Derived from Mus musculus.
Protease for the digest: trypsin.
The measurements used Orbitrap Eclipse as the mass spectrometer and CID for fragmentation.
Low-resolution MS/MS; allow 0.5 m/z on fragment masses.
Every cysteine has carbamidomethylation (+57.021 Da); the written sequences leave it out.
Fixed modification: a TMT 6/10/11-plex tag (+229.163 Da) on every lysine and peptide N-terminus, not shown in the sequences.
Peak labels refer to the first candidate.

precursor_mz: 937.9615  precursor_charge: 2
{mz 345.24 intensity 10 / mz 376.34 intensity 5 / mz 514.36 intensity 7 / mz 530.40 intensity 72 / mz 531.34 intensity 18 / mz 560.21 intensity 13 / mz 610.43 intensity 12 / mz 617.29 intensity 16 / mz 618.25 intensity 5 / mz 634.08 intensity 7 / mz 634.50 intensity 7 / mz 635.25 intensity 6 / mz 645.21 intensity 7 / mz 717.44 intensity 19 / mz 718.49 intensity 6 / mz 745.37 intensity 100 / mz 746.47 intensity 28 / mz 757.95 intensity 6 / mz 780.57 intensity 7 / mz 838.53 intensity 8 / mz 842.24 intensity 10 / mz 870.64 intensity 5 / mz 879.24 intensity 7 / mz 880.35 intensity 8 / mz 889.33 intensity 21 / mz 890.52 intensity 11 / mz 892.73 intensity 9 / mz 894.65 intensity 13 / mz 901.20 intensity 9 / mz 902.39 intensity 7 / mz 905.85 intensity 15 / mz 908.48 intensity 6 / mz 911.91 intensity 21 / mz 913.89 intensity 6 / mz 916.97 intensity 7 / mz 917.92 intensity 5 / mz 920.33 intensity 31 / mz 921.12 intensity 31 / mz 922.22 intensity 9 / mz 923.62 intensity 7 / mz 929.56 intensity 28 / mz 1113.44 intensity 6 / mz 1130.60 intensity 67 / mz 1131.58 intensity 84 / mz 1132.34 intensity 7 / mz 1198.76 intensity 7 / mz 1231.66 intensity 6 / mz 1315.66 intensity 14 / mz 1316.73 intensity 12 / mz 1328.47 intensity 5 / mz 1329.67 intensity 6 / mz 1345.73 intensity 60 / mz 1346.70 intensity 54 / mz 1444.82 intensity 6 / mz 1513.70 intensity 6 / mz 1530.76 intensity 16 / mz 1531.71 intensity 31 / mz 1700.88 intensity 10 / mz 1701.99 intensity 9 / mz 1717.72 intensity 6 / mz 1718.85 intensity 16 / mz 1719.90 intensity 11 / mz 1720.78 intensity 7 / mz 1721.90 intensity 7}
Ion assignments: 530.40 [y4] | 645.21 [y5 +D] | 889.33 [y7 +PF] | 1130.60 [y10 +PSG] | 1315.66 [y12 +GQ] | 1530.76 [y14 +SQ] | 345.24 [b1 +D] | 560.21 [b3 +SQ] | 617.29 [b4 +G] | 745.37 [b5 +Q] | 842.24 [b6 +P] | 1345.73 [b11] | 1700.88 [b14 +NQI] | 1113.44 [y10-NH3] | 1513.70 [y14-NH3] | 1328.47 [b11-NH3] | 717.44 [a5] | 531.34 [y4 isotope] | 618.25 [b4 isotope] | 746.47 [b5 isotope] | 890.52 [y7 isotope] | 1316.73 [y12 isotope] | 1346.70 [b11 isotope] | 1701.99 [b14 isotope]
Suggested sequence: DSQGQPSGPFDNQIR
Confidence in the match: firm, 99%
PTMs: only the fixed ones | Chemical formula: C76[13C]4H124N23[15N]O28 | Monoisotopic mass: 1873.9121 Da | Mass error: -2.0 ppm | Cleavages seen: 9 of 14 | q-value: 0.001 | From protein: Undifferentiated embryonic cell transcription factor 1 (Utf1, Q6J1H4) | Location: 127-141